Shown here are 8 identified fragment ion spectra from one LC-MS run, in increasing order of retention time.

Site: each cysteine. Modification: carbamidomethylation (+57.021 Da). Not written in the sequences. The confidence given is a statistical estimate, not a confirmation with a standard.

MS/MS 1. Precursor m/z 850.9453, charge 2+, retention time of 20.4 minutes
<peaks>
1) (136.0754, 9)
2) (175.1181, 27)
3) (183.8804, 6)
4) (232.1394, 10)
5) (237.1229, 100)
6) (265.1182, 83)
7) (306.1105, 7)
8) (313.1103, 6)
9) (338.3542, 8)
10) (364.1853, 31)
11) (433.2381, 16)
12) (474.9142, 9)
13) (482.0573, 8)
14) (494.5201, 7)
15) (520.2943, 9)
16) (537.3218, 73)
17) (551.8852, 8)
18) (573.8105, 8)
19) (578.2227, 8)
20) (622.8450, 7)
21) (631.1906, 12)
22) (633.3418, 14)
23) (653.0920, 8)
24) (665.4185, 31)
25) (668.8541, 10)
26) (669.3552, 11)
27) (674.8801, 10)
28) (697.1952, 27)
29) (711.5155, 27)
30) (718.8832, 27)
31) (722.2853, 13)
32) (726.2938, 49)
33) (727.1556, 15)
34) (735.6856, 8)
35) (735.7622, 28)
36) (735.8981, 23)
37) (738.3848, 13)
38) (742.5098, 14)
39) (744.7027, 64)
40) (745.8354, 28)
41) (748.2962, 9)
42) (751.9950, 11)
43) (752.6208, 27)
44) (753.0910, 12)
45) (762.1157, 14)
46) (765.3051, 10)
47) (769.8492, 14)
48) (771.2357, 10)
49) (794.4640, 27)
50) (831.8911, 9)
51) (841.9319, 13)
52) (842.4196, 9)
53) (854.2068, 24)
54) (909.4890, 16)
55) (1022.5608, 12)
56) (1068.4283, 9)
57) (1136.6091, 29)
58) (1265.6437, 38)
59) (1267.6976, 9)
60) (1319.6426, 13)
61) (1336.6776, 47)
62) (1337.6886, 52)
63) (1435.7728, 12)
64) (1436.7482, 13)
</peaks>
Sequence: TYVAENLDEKPHKR as its M+1 isotope
Assignment confidence: 90%
Lower-ranked matches: -
Fragment annotation: {"136.0754": "Y immonium", "175.1181": "y1+", "237.1229": "a2+", "265.1182": "b2+", "364.1853": "b3+", "520.2943": "y4-NH3+", "537.3218": "y4+", "633.3418": "y10++", "665.4185": "y5+", "668.8541": "y11++", "669.3552": "y11++ iso1", "794.4640": "y6+", "841.9319": "parent-NH3++", "909.4890": "y7+", "1022.5608": "y8+", "1136.6091": "y9+", "1265.6437": "y10+", "1336.6776": "y11+", "1337.6886": "y11+ iso1", "1435.7728": "y12+"}

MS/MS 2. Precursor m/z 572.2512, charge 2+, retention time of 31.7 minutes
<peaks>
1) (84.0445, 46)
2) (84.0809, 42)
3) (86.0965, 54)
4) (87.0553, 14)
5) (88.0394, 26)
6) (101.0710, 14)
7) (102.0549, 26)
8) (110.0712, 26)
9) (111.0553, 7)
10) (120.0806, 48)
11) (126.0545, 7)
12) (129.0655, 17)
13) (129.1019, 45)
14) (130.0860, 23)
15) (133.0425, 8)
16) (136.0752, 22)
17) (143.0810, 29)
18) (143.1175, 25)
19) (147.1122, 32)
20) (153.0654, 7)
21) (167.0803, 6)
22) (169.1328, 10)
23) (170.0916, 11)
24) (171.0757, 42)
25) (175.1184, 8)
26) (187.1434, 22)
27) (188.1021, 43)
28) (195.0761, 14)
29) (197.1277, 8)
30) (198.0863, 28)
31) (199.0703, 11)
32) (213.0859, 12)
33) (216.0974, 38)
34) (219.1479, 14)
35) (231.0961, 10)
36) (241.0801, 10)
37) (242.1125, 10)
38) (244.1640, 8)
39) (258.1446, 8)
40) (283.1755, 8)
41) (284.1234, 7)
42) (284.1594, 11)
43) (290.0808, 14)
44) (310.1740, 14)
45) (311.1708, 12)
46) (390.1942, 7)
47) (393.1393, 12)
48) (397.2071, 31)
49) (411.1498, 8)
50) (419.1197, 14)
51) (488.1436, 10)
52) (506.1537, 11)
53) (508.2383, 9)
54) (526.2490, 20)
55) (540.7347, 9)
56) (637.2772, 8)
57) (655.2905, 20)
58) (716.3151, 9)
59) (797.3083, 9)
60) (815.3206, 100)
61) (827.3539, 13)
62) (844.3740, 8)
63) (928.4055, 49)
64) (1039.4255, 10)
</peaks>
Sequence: NTICEESYK
Assignment confidence: 99%
Lower-ranked matches: -
Fragment annotation: {"84.0445": "E-H2O immonium", "84.0809": "K-NH3 immonium", "86.0965": "L/I immonium", "87.0553": "a1+", "102.0549": "E immonium", "129.1019": "y1-H2O+", "130.0860": "y1-NH3+", "133.0425": "C(cam) immonium", "136.0752": "Y immonium", "147.1122": "y1+", "188.1021": "a2+", "198.0863": "b2-H2O+", "199.0703": "b2-NH3+", "216.0974": "b2+", "290.0808": "int(CE)", "310.1740": "y2+", "311.1708": "b3-H2O+", "397.2071": "y3+", "419.1197": "int(CEE)", "506.1537": "int(CEES)", "508.2383": "y4-H2O+", "526.2490": "y4+", "637.2772": "y5-H2O+", "655.2905": "y5+", "797.3083": "y6-H2O+", "815.3206": "y6+", "928.4055": "y7+"}

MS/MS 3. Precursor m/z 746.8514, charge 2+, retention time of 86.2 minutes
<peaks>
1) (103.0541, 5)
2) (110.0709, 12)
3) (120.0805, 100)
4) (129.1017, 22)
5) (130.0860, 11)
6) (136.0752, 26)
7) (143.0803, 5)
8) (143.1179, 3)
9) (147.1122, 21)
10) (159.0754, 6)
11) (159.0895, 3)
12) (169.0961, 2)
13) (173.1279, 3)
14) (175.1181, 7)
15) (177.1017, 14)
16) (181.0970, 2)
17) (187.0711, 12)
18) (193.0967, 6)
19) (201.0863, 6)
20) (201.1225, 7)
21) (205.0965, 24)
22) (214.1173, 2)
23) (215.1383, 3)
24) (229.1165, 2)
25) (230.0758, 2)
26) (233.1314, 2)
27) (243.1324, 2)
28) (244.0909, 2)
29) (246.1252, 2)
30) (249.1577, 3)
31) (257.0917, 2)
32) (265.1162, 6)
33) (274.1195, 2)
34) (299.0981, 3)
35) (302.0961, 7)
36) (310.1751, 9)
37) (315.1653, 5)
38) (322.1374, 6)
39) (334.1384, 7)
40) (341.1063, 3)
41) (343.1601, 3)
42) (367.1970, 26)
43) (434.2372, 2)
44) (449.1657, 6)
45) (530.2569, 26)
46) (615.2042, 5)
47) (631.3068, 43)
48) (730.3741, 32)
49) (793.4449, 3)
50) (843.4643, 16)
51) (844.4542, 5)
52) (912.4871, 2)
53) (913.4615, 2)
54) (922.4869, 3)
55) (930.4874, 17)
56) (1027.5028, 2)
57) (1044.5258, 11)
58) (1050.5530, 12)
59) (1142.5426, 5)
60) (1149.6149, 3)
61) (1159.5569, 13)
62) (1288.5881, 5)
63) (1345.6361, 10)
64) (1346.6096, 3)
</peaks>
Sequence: FGEDNSLVTYGYK
Assignment confidence: 99%
Lower-ranked matches: -
Fragment annotation: {"120.0805": "F immonium", "129.1017": "y1-H2O+", "130.0860": "y1-NH3+", "136.0752": "Y immonium", "147.1122": "y1+", "159.0754": "int(GE-CO)", "173.1279": "int(SL-CO)", "177.1017": "a2+", "187.0711": "int(GE)", "201.1225": "int(SL)", "205.0965": "b2+", "230.0758": "int(DN)", "265.1162": "int(TY)", "302.0961": "int(GED)", "310.1751": "y2+", "315.1653": "int(NSL)", "322.1374": "int(TYG)", "334.1384": "b3+", "367.1970": "y3+", "449.1657": "b4+", "530.2569": "y4+", "631.3068": "y5+", "730.3741": "y6+", "843.4643": "y7+", "912.4871": "y8-H2O+", "913.4615": "y8-NH3+", "930.4874": "y8+", "1027.5028": "y9-NH3+", "1044.5258": "y9+", "1142.5426": "y10-NH3+", "1159.5569": "y10+", "1288.5881": "y11+", "1345.6361": "y12+"}

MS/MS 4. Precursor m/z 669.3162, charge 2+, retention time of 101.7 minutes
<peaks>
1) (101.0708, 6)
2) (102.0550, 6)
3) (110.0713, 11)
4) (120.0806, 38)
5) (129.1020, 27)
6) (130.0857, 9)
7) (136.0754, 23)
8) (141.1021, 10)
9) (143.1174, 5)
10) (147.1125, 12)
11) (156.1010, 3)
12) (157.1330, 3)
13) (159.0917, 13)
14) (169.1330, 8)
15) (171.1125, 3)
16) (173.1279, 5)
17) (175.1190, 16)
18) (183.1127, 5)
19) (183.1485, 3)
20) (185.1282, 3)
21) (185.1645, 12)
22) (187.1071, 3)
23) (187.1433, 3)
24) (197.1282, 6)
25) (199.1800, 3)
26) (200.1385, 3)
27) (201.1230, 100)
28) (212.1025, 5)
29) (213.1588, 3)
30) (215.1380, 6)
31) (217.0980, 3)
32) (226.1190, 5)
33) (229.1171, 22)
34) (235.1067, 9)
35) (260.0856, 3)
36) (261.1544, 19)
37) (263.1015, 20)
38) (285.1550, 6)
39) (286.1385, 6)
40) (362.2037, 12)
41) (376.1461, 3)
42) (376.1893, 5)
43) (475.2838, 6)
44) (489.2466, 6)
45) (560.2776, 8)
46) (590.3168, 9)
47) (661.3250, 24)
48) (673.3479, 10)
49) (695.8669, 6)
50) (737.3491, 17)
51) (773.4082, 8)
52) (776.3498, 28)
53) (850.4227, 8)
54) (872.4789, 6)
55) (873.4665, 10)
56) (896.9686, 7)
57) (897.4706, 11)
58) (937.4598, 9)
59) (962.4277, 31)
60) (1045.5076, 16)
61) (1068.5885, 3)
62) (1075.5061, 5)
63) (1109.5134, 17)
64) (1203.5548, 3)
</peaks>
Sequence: DLGDSIM[Oxidation]DLTNK
Assignment confidence: 99%
Lower-ranked matches: -
Fragment annotation: {"129.1020": "y1-H2O+", "130.0857": "y1-NH3+", "147.1125": "y1+", "201.1230": "a2+", "229.1171": "b2+", "260.0856": "int(GDS)", "261.1544": "y2+", "286.1385": "b3+", "362.2037": "y3+", "475.2838": "y4+", "590.3168": "y5+", "673.3479": "y6-CH4SO+", "737.3491": "y6+", "850.4227": "y7+", "873.4665": "y8-CH4SO+", "937.4598": "y8+", "1045.5076": "y10-CH4SO+", "1109.5134": "y10+"}

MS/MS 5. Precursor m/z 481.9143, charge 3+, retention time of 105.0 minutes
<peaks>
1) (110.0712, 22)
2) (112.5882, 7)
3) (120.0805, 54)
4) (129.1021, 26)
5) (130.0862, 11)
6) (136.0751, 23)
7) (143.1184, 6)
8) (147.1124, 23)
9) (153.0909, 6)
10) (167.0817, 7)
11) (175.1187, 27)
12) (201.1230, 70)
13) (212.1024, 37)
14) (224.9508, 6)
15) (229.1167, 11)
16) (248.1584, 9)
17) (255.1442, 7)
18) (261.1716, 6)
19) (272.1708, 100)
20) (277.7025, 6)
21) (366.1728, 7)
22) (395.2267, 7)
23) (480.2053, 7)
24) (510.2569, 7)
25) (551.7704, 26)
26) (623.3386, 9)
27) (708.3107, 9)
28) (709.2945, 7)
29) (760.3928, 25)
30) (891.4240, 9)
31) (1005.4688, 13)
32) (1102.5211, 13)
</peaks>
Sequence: IDIPNMHLDFTK
Assignment confidence: 99%
Lower-ranked matches: -
Fragment annotation: {"110.0712": "H immonium", "120.0805": "F immonium", "129.1021": "y1-H2O+", "130.0862": "y1-NH3+", "147.1124": "y1+", "201.1230": "a2+", "212.1024": "int(PN)", "229.1167": "b2+", "248.1584": "y2+", "366.1728": "int(HLD)", "395.2267": "y3+", "510.2569": "y4+", "551.7704": "y9++", "623.3386": "y5+", "708.3107": "int(PNMHLD)", "760.3928": "y6+", "891.4240": "y7+", "1005.4688": "y8+", "1102.5211": "y9+"}

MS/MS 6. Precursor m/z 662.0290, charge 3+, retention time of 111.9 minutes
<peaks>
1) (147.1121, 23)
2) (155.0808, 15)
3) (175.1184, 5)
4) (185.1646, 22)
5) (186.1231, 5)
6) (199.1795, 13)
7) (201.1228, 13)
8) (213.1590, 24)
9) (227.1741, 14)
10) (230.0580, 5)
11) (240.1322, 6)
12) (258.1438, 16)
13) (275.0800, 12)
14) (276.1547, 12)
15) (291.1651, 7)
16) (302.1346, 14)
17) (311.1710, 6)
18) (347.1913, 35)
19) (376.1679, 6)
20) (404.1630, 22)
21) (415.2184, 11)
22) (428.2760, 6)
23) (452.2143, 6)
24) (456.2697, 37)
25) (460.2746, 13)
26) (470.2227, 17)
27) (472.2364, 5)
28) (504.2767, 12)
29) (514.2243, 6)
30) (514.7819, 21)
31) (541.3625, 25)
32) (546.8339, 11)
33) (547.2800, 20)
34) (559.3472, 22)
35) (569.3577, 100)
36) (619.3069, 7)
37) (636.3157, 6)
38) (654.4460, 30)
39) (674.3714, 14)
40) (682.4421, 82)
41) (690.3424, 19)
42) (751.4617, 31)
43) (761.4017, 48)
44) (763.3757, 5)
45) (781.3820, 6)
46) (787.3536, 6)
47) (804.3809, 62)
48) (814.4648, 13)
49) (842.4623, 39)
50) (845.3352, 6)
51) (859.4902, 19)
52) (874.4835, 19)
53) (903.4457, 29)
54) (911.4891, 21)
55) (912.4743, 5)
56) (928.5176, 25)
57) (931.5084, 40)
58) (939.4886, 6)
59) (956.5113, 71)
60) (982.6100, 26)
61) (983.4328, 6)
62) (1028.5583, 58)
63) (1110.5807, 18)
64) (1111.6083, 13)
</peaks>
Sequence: RWLLLCNPGLSDVIAEK
Assignment confidence: 99%
Lower-ranked matches: -
Fragment annotation: {"147.1121": "y1+", "155.0808": "int(PG)", "185.1646": "int(VI-CO)", "199.1795": "int(LL-CO)", "201.1228": "int(LS)", "213.1590": "int(VI)", "227.1741": "int(LL)", "258.1438": "y2-H2O+", "275.0800": "int(CN)", "276.1547": "y2+", "302.1346": "int(SDV)", "347.1913": "y3+", "415.2184": "int(LSDV)", "428.2760": "a3+", "456.2697": "b3+", "460.2746": "y4+", "470.2227": "int(PGLSD)", "514.7819": "y10++", "541.3625": "a4+", "547.2800": "b9-NH3++", "559.3472": "y5+", "569.3577": "b4+", "654.4460": "a5+", "674.3714": "y6+", "682.4421": "b5+", "761.4017": "y7+", "842.4623": "b6+", "874.4835": "y8+", "928.5176": "a7+", "931.5084": "y9+", "939.4886": "b7-NH3+", "956.5113": "b7+", "1028.5583": "y10+", "1110.5807": "b9+"}

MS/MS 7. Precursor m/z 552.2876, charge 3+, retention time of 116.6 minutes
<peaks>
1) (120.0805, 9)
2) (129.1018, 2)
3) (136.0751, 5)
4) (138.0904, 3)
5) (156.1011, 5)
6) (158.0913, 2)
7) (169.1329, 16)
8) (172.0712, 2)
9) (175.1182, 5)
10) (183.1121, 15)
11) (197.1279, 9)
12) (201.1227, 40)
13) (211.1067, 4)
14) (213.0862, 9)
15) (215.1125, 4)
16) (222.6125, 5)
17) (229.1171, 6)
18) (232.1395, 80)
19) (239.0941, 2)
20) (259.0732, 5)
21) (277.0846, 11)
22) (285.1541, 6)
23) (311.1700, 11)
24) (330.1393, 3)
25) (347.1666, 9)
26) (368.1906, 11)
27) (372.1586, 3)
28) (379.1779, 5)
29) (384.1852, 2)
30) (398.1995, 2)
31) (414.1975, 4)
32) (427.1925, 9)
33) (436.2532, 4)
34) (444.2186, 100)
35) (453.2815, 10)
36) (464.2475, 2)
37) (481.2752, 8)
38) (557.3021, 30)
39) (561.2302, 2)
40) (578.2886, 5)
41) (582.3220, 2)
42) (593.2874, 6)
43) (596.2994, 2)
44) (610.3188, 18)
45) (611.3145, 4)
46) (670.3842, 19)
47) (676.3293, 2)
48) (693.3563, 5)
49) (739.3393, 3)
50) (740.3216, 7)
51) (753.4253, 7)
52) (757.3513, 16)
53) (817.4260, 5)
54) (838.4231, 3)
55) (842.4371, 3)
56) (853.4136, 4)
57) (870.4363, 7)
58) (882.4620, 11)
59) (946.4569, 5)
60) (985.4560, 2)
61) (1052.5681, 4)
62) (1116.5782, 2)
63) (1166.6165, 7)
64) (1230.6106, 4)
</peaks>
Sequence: EVPVNGLEM[Oxidation]LLPDGR
Assignment confidence: 99%
Lower-ranked matches: -
Fragment annotation: {"158.0913": "y1-NH3+", "169.1329": "int(VP-CO)", "172.0712": "int(NG)", "175.1182": "y1+", "197.1279": "int(VP)", "201.1227": "a2+", "211.1067": "b2-H2O+", "213.0862": "int(PD)", "215.1125": "y2-NH3+", "222.6125": "y4++", "229.1171": "b2+", "232.1395": "y2+", "259.0732": "int(EM[Oxidation]-H2O)", "277.0846": "int(EM[Oxidation])", "285.1541": "int(NGL)", "311.1700": "int(PVN)", "330.1393": "y3-NH3+", "347.1666": "y3+", "368.1906": "int(PVNG)", "414.1975": "int(NGLE)", "427.1925": "y4-NH3+", "444.2186": "y4+", "481.2752": "int(PVNGL)", "557.3021": "y5+", "578.2886": "b6-H2O+", "596.2994": "b6+", "610.3188": "int(PVNGLE)", "670.3842": "y6+", "753.4253": "y7-CH4SO+", "817.4260": "y7+", "838.4231": "b8+", "882.4620": "y8-CH4SO+", "946.4569": "y8+", "985.4560": "b9+", "1052.5681": "y10-CH4SO+", "1116.5782": "y10+", "1166.6165": "y11-CH4SO+", "1230.6106": "y11+"}

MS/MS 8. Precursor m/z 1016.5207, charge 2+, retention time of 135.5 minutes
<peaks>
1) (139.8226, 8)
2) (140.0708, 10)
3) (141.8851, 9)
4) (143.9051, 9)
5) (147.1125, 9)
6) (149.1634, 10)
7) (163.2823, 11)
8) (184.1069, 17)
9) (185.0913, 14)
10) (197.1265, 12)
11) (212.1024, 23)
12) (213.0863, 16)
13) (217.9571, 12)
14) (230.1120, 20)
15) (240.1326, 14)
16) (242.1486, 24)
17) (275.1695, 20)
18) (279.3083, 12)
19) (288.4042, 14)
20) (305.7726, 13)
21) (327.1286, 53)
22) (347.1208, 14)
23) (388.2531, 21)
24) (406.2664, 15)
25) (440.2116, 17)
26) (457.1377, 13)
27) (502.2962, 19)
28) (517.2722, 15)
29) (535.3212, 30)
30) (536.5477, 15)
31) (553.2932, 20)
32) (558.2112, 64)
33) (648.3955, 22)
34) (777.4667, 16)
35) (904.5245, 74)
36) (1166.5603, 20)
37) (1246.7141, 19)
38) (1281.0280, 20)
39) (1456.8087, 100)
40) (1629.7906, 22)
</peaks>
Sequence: QTSSGDPNDLIQQLFIQK
Assignment confidence: 90%
Lower-ranked matches: -
Fragment annotation: {"147.1125": "y1+", "212.1024": "b2-H2O+", "213.0863": "b2-NH3+", "230.1120": "b2+", "242.1486": "int(IQ)", "275.1695": "y2+", "327.1286": "int(DPN)", "347.1208": "int(SSGD)", "388.2531": "y3+", "440.2116": "int(PNDL)", "502.2962": "int(QLFI)", "517.2722": "int(QQLF)", "535.3212": "y4+", "553.2932": "int(PNDLI)", "558.2112": "b6-H2O+", "904.5245": "y7+", "1456.8087": "y12+"}

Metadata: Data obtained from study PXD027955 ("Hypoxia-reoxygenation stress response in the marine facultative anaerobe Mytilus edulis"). The sample was prepared from Mytilus edulis. Experimental condition: material: digestive gland mitochondria; extract: phosphoprotein enrichment; treatment: normoxic control. Protein cleavage by trypsin. The experiment used Q Exactive as its mass spectrometer.